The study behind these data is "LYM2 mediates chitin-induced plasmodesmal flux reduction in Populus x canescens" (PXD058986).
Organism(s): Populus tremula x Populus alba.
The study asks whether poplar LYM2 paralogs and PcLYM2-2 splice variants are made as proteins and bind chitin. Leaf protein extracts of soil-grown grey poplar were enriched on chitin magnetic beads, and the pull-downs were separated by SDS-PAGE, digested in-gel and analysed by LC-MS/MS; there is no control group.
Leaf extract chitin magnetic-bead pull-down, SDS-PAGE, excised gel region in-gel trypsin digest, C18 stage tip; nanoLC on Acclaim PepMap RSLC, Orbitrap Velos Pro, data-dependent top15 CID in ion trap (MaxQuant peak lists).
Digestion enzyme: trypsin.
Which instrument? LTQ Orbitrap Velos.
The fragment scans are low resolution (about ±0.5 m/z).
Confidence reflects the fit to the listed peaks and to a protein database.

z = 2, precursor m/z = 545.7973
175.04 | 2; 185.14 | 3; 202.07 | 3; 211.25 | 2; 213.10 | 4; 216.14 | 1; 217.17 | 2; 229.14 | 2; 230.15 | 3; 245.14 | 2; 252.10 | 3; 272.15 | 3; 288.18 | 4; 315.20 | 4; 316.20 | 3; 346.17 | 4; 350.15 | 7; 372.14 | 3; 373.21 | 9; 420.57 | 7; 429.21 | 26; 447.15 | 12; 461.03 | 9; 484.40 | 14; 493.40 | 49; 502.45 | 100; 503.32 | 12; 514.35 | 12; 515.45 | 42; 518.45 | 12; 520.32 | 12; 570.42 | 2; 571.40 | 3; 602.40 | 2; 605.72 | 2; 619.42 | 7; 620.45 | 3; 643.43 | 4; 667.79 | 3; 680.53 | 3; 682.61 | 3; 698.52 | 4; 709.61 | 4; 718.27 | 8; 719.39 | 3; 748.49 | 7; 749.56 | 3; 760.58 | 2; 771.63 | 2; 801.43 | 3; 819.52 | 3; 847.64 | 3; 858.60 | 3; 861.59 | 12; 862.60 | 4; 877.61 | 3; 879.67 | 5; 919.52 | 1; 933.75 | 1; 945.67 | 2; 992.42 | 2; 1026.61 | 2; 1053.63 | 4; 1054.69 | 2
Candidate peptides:
  SAALEVFTPR | 0.99
Mods: none
Calculated mass: 1089.5819 Da
Precursor mass error: -1.7 ppm
Explained intensity: 47%
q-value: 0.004
Stretches of unproven order: P9-R10
Interpreted peaks:
y9²⁺: 502.45
y9-H2O²⁺: 493.40
y7: 861.59
y4: 520.32
y3: 373.21
y5: 619.42
y6: 748.49
a4: 315.20
y7+i: 862.60
a3: 202.07
y2: 272.15
b8: 819.52
b6: 571.40
b8-H2O: 801.43
y5+i: 620.45
y6+i: 749.56
b3: 230.15
y5-NH3: 602.40